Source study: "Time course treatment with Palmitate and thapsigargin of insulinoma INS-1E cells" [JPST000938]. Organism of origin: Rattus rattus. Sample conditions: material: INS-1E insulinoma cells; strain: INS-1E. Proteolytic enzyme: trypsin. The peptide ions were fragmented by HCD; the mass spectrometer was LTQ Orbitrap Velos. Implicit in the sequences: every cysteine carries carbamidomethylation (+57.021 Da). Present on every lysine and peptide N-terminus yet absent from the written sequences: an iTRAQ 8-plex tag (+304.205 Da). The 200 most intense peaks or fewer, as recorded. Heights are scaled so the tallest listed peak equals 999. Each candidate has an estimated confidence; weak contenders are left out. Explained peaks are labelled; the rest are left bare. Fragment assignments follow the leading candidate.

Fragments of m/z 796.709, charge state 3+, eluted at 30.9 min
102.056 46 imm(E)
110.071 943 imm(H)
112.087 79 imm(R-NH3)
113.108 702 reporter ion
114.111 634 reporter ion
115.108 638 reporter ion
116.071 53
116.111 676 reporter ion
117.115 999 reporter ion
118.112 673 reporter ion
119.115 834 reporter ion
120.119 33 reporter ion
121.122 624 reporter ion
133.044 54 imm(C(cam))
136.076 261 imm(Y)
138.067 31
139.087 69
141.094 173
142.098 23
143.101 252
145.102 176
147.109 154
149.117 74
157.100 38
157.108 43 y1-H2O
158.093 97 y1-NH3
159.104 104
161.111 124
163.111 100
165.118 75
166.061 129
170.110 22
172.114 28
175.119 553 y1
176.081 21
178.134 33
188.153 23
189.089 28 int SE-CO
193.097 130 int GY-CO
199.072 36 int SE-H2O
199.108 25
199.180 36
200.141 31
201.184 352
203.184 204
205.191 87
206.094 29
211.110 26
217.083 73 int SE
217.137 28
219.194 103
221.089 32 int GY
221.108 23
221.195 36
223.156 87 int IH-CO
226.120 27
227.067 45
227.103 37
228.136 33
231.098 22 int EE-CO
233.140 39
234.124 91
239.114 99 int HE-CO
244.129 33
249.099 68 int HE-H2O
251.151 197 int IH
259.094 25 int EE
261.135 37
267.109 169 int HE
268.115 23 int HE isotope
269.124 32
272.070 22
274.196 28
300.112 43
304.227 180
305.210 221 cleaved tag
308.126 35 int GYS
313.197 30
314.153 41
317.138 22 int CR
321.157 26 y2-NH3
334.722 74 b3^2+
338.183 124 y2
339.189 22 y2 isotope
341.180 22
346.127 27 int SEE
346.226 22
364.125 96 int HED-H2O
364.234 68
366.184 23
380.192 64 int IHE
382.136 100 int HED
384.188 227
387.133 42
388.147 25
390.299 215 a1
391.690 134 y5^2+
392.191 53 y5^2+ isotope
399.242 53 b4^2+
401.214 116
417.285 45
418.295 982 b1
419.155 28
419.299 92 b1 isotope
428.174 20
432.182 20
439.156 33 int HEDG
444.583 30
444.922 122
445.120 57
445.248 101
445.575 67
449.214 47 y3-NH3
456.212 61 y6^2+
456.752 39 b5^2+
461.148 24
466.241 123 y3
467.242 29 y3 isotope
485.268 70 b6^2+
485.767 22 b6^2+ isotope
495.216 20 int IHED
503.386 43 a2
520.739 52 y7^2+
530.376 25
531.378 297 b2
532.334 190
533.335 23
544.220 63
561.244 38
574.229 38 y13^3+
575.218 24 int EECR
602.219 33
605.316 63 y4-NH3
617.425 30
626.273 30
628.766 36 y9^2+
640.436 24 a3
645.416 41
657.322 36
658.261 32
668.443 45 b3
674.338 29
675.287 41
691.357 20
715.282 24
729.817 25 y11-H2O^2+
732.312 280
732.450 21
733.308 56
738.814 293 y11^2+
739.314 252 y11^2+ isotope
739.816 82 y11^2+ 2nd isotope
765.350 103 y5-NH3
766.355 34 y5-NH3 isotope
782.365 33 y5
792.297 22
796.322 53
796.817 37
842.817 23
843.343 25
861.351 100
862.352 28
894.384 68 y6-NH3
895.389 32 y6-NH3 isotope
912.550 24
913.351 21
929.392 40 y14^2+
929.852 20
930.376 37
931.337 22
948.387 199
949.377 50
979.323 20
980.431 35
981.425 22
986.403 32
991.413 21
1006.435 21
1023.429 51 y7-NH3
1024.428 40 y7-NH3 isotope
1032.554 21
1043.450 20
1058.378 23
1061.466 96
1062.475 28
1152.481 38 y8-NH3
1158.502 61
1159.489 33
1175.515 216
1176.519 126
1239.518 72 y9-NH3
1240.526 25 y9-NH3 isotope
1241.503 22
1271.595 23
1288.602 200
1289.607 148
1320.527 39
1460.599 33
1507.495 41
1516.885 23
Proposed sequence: IIHEDGYSEEECRQYR, probability 99%
Mods: only the fixed ones; Elemental formula: C94[13C]7H154N29[15N]O35S; Calculated mass: 2387.1119 Da; Share of listed intensity explained: 64%
Likely co-fragmented peptide: INISEGNCPER, charge 2, m/z 796.90; its peaks: 401.214 (y3), 532.334 (b2), 561.244 (y4), 645.416 (b3), 675.287 (y5), 732.312 (y6), 732.450 (b4), 861.351 (y7), 948.387 (y8), 1032.554 (b7), 1061.466 (y9), 1175.515 (y10)